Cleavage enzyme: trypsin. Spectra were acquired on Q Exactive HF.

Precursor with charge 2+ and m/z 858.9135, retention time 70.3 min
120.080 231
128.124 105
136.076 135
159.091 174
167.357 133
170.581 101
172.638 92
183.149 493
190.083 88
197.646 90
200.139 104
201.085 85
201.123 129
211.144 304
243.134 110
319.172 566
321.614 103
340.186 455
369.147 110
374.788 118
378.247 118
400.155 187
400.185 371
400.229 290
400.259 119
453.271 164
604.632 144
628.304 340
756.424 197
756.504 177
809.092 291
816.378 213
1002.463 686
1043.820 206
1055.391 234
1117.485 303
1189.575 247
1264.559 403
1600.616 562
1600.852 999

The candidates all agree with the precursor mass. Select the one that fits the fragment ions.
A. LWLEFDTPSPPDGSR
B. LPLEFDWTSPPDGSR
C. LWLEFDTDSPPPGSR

B, which is LPLEFDWTSPPDGSR. b and y ions matched in the spectrum: 2 for A, 8 for B and 1 for C.

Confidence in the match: 95%
Fragment matches:
mz,ion
120.080,imm. F
159.091,imm. W
183.149,a2
211.144,b2
243.134,LE internal
319.172,y3
340.186,PLE internal
400.185,y8-17(2+)
453.271,b4
628.304,y6
816.378,y8
1002.463,y9
1117.485,y10
1264.559,y11